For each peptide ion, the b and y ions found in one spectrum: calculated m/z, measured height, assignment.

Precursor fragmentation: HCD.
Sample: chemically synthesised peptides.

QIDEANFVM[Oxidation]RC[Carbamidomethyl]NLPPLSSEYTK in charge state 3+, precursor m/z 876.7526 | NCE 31
147.113 280 y1
242.150 142 b2
248.160 95 y2
411.224 141 y3
462.737 105 y8++
511.264 542 y9++
627.298 123 y5
714.330 165 y6
856.411 111 y14++
924.467 311 y8
979.479 92 y16++
1021.520 999 y9
1036.501 136 y17++
1136.541 146 y19++
1194.054 370 y20++

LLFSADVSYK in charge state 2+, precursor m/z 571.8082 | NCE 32
147.113 52 y1
227.175 464 b2
310.176 80 y2
374.244 17 b3
397.208 235 y3
458.724 32 y8++
461.276 3 b4
496.277 156 y4
611.304 87 y5
682.341 173 y6
769.373 481 y7
916.441 999 y8
1029.525 107 y9

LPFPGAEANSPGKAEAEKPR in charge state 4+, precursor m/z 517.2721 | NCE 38
175.119 160 y1
200.637 18 y3++
211.144 409 b2
272.172 312 y2
300.677 99 y5++
329.186 18 y9+++
358.213 306 b3
361.537 289 y10+++
390.547 53 y11+++
400.267 298 y3
400.717 90 y7++
455.265 22 b4
464.764 198 y8++
493.275 305 y9++
512.287 80 b5
529.309 168 y4
541.801 999 y10++
570.292 575 y17+++
583.324 178 b6
585.317 369 y11++
600.346 328 y5
619.315 44 y18+++
633.828 65 b13++
642.339 197 y12++
669.346 87 b14++
677.857 232 y13++
712.366 194 b7
729.389 345 y6
733.867 79 b15++
742.379 120 y14++
769.386 55 b16++
777.897 114 y15++
783.404 145 b8
800.426 598 y7
806.408 340 y16++
854.934 117 y17++
897.446 62 b9
928.521 62 y8
985.543 149 y9
1082.595 132 y10
1169.627 44 y11

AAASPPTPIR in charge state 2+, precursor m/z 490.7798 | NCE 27
143.081 174 b2
175.119 12 y1
214.119 138 b3
292.182 33 y5++
301.151 148 b4
340.708 999 y6++
384.224 77 y7++
385.256 32 y3
398.203 17 b5
419.743 5 y8++
455.261 2 y9++
486.303 15 y4
495.256 1 b6
583.356 242 y5
596.304 4 b7
680.409 700 y6
767.441 149 y7
806.441 1 b9
838.478 110 y8
909.515 5 y9

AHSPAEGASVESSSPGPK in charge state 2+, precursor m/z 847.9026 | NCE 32
209.103 999 b2
244.166 54 y2
296.135 918 b3
301.187 48 y3
398.240 372 y4
485.272 92 y5
572.304 65 y6
593.268 60 b6
659.336 119 y7
700.339 153 y15++
721.326 31 b8
743.855 129 y16++
788.378 174 y8
812.384 79 y17++
887.447 92 y9
907.427 28 b10
974.479 156 y10
1045.516 63 y11
1102.537 268 y12
1231.580 134 y13
1297.566 43 b14
1302.617 76 y14
1399.670 976 y15
1486.702 410 y16